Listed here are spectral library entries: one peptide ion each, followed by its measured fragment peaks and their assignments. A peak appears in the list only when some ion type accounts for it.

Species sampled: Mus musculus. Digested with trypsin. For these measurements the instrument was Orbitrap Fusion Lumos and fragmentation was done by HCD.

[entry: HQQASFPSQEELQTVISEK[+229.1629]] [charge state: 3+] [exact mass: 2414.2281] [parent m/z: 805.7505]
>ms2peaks
mass=120.0805;height=137 [imm. F]
mass=201.1231;height=65 [int(TV)]
mass=212.1028;height=122 [int(QT-H2O)]
mass=230.1131;height=61 [int(QT)]
mass=230.1698;height=297 [whole tag]
mass=241.0814;height=60 [int(EE-H2O)]
mass=242.1494;height=53 [int(LQ)]
mass=259.0924;height=53 [int(EE)]
mass=266.1245;height=173 [b2]
mass=295.1396;height=80 [int(PSQ-H2O)]
mass=313.1501;height=74 [int(PSQ)]
mass=376.1724;height=64 [b3-H2O]
mass=376.2755;height=533 [y1]
mass=387.1508;height=56 [int(QEE)]
mass=394.1836;height=73 [b3]
mass=442.1931;height=150 [int(PSQE)]
mass=465.2205;height=80 [b4]
mass=505.3181;height=258 [y2]
mass=534.2424;height=81 [b5-H2O]
mass=552.2523;height=111 [b5]
mass=571.2355;height=127 [int(PSQEE)]
mass=592.3503;height=854 [y3]
mass=671.3264;height=82 [a6]
mass=681.3103;height=342 [b6-H2O]
mass=684.3195;height=69 [int(PSQEEL)]
mass=699.3207;height=473 [b6]
mass=705.4344;height=1000 [y4]
mass=865.3923;height=78 [b8-H2O]
mass=883.4050;height=75 [b8]
mass=905.5502;height=232 [y6]
mass=1011.4623;height=76 [b9]
mass=1012.4655;height=82 [b9 13C]
mass=1033.6088;height=84 [y7]
mass=1140.5056;height=88 [b10]
mass=1269.5505;height=188 [b11]
mass=1270.5531;height=233 [b11 13C]
mass=1382.6313;height=80 [b12]
mass=1383.6346;height=124 [b12 13C]
$$$$
Assignment confidence: firm

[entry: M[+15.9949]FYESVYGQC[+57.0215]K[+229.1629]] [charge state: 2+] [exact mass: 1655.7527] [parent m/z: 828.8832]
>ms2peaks
mass=120.0806;height=53 [imm. F]
mass=136.0756;height=279 [imm. Y]
mass=230.1700;height=337 [whole tag]
mass=231.1126;height=147 [b2-CH4SO]
mass=265.1186;height=33 [int(YE-CO)]
mass=267.1161;height=537 [a2]
mass=283.1446;height=41 [int(FY-CO)]
mass=293.1133;height=102 [int(YE)]
mass=295.1110;height=387 [b2]
mass=311.1389;height=50 [int(FY)]
mass=362.1343;height=74 [int(YES-H2O)]
mass=376.2756;height=250 [y1]
mass=380.1455;height=52 [int(YES)]
mass=394.1760;height=200 [b3-CH4SO]
mass=440.1632;height=41 [b3-H2O]
mass=440.1833;height=23 [int(FYE)]
mass=458.1744;height=391 [b3]
mass=523.2191;height=27 [b4-CH4SO]
mass=536.3063;height=399 [y2]
mass=587.2155;height=42 [b4]
mass=647.3378;height=59 [y3-NH3]
mass=656.2402;height=27 [b5-H2O]
mass=664.3651;height=134 [y3]
mass=704.3594;height=52 [y4-NH3]
mass=721.3860;height=710 [y4]
mass=867.4232;height=47 [y5-NH3]
mass=884.4486;height=1000 [y5]
mass=983.5168;height=201 [y6]
mass=1052.5370;height=34 [y7-H2O]
mass=1053.5159;height=26 [y7-NH3]
mass=1070.5492;height=336 [y7]
mass=1181.5825;height=56 [y8-H2O]
mass=1199.5908;height=200 [y8]
mass=1362.6527;height=121 [y9]
$$$$
Assignment confidence: firm

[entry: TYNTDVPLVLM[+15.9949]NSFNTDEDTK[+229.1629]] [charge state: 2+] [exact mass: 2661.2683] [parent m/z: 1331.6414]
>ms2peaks
mass=136.0755;height=165 [imm. Y]
mass=183.1489;height=295 [int(PL-CO)]
mass=198.0871;height=120 [int(NT-H2O)]
mass=199.0710;height=64 [int(TD-H2O)]
mass=211.1439;height=467 [int(PL)]
mass=216.0977;height=308 [int(NT)]
mass=217.0817;height=78 [int(TD)]
mass=230.1699;height=320 [whole tag]
mass=237.1231;height=543 [a2]
mass=262.0854;height=73 [int(M[+15.9949]N)]
mass=265.1183;height=225 [b2]
mass=278.1136;height=114 [int(YN)]
mass=310.2124;height=428 [int(VPL)]
mass=313.1142;height=161 [int(NTD-H2O)]
mass=316.1498;height=83 [int(TDV)]
mass=331.1248;height=261 [int(NTD)]
mass=361.1504;height=106 [b3-H2O]
mass=376.2757;height=386 [y1]
mass=379.1609;height=158 [b3]
mass=423.2967;height=99 [int(PLVL)]
mass=477.3234;height=1000 [y2]
mass=577.2253;height=137 [b5-H2O]
mass=592.3507;height=278 [y3]
mass=595.2358;height=128 [b5]
mass=676.2938;height=96 [b6-H2O]
mass=703.3826;height=110 [y4-H2O]
mass=721.3933;height=504 [y4]
mass=836.4196;height=230 [y5]
mass=937.4669;height=244 [y6]
mass=1034.4879;height=91 [y7-NH3]
mass=1035.4856;height=92 [y7-NH3 13C]
mass=1051.5105;height=332 [y7]
mass=1198.5784;height=235 [y8]
mass=1285.6115;height=242 [y9]
mass=1382.6298;height=79 [y10-NH3]
mass=1383.6322;height=81 [y10-NH3 13C]
mass=1399.6550;height=272 [y10]
mass=1482.6902;height=276 [y11-CH4SO]
mass=1483.6951;height=299 [y11-CH4SO 13C]
mass=1595.7742;height=198 [y12-CH4SO]
mass=1596.7784;height=309 [y12-CH4SO 13C]
mass=1694.8425;height=58 [y13-CH4SO]
mass=1695.8441;height=99 [y13-CH4SO 13C]
mass=1904.9789;height=110 [y15-CH4SO]
mass=1905.9799;height=238 [y15-CH4SO 13C]
$$$$
Assignment confidence: firm

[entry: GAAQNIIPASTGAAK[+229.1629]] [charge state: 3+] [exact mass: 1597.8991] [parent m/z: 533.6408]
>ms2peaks
mass=141.1022;height=144 [int(PA-CO)]
mass=143.0815;height=45 [int(AA)]
mass=159.0765;height=69 [int(AS)]
mass=169.0972;height=176 [int(PA)]
mass=200.1030;height=186 [b3]
mass=200.1394;height=131 [int(NI-CO)]
mass=228.1343;height=119 [int(NI)]
mass=230.1135;height=35 [int(TGA)]
mass=230.1702;height=149 [whole tag]
mass=238.1186;height=137 [int(PAS-H2O)]
mass=243.1088;height=88 [int(QN)]
mass=256.1294;height=103 [int(PAS)]
mass=314.1461;height=81 [int(AQN)]
mass=328.1619;height=48 [b4]
mass=341.2183;height=41 [int(NII)]
mass=356.1934;height=91 [int(QNI)]
mass=376.2761;height=637 [y1]
mass=425.1784;height=75 [b5-NH3]
mass=427.2303;height=96 [int(AQNI)]
mass=442.2051;height=50 [b5]
mass=447.3132;height=1000 [y2]
mass=457.2699;height=43 [y8-H2O 2+]
mass=466.2746;height=64 [y8 2+]
mass=518.3505;height=370 [y3]
mass=527.2941;height=37 [a6]
mass=538.2626;height=170 [b6-NH3]
mass=555.2891;height=152 [b6]
mass=575.3719;height=717 [y4]
mass=651.3463;height=76 [b7-NH3]
mass=668.3729;height=124 [b7]
mass=676.4195;height=192 [y5]
mass=763.4514;height=227 [y6]
mass=834.4887;height=139 [y7]
mass=913.5316;height=40 [y8-H2O]
mass=931.5410;height=163 [y8]
$$$$
Assignment confidence: firm

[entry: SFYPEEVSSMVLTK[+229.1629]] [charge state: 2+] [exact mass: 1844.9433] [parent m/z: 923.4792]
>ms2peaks
mass=120.0808;height=64 [imm. F]
mass=136.0757;height=403 [imm. Y]
mass=199.1078;height=206 [int(PE-CO)]
mass=207.1128;height=370 [a2]
mass=227.1026;height=426 [int(PE)]
mass=230.1702;height=231 [whole tag]
mass=233.1284;height=33 [int(YP-CO)]
mass=235.1077;height=170 [b2]
mass=259.0925;height=46 [int(EE)]
mass=261.1235;height=47 [int(YP)]
mass=288.1014;height=30 [int(SSM-H2O)]
mass=306.1120;height=29 [int(SSM)]
mass=340.1506;height=29 [int(EEV-H2O)]
mass=356.1455;height=777 [int(PEE)]
mass=358.1612;height=47 [int(EEV)]
mass=376.2760;height=455 [y1]
mass=380.1609;height=27 [b3-H2O]
mass=390.1663;height=58 [int(YPE)]
mass=398.1717;height=27 [b3]
mass=405.1802;height=52 [int(VSSM)]
mass=455.2140;height=221 [int(PEEV)]
mass=477.3237;height=671 [y2]
mass=519.2089;height=74 [int(YPEE)]
mass=542.2463;height=68 [int(PEEVS)]
mass=572.3976;height=33 [y3-H2O]
mass=590.4080;height=805 [y3]
mass=629.2786;height=29 [int(PEEVSS)]
mass=689.4762;height=516 [y4]
mass=820.5164;height=327 [y5]
mass=889.5383;height=34 [y6-H2O]
mass=907.5482;height=449 [y6]
mass=976.5694;height=99 [y7-H2O]
mass=994.5800;height=1000 [y7]
mass=1075.6377;height=23 [y8-H2O]
mass=1093.6487;height=353 [y8]
mass=1204.6807;height=48 [y9-H2O]
mass=1222.6913;height=200 [y9]
mass=1333.7231;height=34 [y10-H2O]
mass=1351.7338;height=97 [y10]
mass=1448.7859;height=269 [y11]
$$$$
Assignment confidence: firm